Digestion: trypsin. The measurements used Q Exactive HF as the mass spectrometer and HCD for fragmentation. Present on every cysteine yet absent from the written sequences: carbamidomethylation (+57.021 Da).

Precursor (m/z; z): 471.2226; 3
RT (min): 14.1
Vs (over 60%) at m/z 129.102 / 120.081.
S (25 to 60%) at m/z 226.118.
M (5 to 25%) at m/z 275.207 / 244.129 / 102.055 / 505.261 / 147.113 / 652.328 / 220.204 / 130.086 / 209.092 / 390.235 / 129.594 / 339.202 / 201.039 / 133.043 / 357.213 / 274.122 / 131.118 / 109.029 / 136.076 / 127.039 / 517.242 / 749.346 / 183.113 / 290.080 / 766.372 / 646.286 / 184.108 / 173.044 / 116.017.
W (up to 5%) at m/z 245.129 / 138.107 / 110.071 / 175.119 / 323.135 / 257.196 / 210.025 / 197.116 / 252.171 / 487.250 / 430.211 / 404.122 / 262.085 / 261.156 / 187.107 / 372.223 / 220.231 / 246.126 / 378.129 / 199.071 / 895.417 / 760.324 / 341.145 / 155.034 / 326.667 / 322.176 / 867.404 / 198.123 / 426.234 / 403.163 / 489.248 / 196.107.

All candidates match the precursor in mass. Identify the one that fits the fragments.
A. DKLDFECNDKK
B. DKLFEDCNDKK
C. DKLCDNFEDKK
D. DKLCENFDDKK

It is D, DKLCENFDDKK.

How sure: 99%
Peak annotations: 147.113 y1, 275.207 y2, 138.107 y2++, 390.235 y3, 505.261 y4, 652.328 y5, 326.667 y5++, 766.372 y6, 895.417 y7, 244.129 b2, 357.213 b3, 517.242 b4, 646.286 b5, 760.324 b6, 129.102 y1-H2O, 130.086 y1-NH3, 257.196 y2-H2O, 129.594 y2-NH3++, 372.223 y3-H2O, 187.107 y3-NH3++, 487.250 y4-H2O, 749.346 y6-NH3, 226.118 b2-H2O, 339.202 b3-H2O, 489.248 a4, 246.126 internal LC-CO, 262.085 internal CE-CO, 274.122 internal LC, 290.080 internal CE, 378.129 internal FDD, 403.163 internal LCE, 404.122 internal CEN, 102.055 imm. E, 120.081 imm. F, 133.043 imm. C(cam)